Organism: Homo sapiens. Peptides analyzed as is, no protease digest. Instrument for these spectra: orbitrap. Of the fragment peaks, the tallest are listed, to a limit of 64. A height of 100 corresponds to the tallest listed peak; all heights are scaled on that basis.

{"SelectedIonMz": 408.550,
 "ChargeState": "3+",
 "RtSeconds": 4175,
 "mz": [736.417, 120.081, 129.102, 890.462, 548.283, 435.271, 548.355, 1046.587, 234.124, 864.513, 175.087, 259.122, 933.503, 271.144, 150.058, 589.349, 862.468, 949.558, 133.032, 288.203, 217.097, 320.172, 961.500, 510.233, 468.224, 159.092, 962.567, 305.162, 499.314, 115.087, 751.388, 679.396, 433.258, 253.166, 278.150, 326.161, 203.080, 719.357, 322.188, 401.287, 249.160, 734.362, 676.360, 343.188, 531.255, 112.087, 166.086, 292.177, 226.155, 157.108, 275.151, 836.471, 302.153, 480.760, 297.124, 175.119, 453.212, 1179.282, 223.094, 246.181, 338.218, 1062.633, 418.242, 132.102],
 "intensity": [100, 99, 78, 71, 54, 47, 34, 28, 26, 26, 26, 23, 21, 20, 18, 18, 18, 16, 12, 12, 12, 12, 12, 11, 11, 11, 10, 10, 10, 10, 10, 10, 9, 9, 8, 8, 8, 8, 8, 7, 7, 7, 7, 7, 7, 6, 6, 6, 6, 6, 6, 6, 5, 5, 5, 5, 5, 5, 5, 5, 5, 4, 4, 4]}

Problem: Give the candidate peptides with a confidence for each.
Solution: RYLDWRALM 99%

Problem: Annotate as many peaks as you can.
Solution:
mz,ion
112.087,immonium R-NH3
150.058,y1
159.092,immonium W
292.177,a2
320.172,b2
433.258,b3
531.255,b4-NH3
548.283,b4
676.360,y5
734.362,b5
862.468,a6
890.462,b6
933.503,a7
961.500,b7

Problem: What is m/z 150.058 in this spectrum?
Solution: The ion at m/z 150.058 is y1, corresponding to the last residue (M), charge 1+.

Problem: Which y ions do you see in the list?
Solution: y1 and y5.